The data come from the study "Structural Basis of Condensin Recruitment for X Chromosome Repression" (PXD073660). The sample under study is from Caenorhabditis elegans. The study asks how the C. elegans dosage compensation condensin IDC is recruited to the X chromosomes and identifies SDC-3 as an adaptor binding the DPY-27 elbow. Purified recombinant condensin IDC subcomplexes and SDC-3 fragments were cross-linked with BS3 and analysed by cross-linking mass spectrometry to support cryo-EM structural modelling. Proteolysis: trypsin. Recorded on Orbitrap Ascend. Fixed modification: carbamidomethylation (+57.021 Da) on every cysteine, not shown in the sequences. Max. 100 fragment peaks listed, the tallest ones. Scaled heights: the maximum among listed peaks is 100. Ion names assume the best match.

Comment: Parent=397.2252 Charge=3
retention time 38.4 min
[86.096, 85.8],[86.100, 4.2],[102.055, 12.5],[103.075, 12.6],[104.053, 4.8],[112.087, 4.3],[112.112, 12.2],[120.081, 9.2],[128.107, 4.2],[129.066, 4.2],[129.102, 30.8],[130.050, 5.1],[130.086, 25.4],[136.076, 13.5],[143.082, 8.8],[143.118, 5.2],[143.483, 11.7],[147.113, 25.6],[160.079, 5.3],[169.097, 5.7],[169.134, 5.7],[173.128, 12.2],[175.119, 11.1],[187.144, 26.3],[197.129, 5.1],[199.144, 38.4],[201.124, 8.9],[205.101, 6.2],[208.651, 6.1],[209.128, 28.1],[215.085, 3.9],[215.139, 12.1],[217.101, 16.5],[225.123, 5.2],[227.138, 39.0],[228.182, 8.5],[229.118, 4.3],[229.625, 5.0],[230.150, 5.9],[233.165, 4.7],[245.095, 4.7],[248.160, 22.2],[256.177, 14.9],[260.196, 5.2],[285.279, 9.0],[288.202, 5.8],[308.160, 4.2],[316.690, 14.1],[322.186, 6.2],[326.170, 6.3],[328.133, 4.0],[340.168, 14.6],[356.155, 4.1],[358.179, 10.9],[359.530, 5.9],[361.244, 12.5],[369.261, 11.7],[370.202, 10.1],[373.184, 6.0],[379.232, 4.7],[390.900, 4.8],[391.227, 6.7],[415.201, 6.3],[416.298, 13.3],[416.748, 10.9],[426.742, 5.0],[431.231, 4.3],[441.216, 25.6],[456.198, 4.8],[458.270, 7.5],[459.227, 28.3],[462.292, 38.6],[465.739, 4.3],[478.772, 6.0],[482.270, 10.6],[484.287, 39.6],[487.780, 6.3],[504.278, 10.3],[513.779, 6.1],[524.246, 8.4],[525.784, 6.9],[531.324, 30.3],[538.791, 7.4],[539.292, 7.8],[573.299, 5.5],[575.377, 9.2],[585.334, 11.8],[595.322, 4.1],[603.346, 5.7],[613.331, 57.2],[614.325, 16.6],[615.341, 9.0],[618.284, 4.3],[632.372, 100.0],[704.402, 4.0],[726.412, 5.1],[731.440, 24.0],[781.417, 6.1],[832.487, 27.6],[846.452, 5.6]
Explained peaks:
- 147.113: y1
- 260.196: y2
- 416.298: y3
- 208.651: y3 2+
- 531.324: y4
- 632.372: y5
- 316.690: y5 2+
- 731.440: y6
- 832.487: y7
- 416.748: y7 2+
- 482.270: y8 2+
- 525.784: y9 2+
- 227.138: b2
- 358.179: b3
- 459.227: b4
- 465.739: b8 2+
- 129.102: y1-H2O
- 130.086: y1-NH3
- 615.341: y5-NH3
- 209.128: b2-H2O
- 340.168: b3-H2O
- 441.216: b4-H2O
- 112.112: a1
- 199.144: a2
- 431.231: a4
- 173.128: int TV-CO
- 201.124: int TV
- 373.184: int TDR
- 86.096: imm. L/I
- 104.053: imm. M
- 112.087: imm. R-NH3
Candidate: [+26.0157]-ISMTVTDRIK
Match confidence: good, 85%
Not ruled out: none in contention
Modified residues: an acetaldehyde adduct on the N-terminus | Explained intensity: 51% | Backbone bonds with an ion: 9 of 9 | From protein: Zinc finger protein sdc-3 (sdc-3, P34706) | Location: 1854-1863 | Protein's organism: Caenorhabditis elegans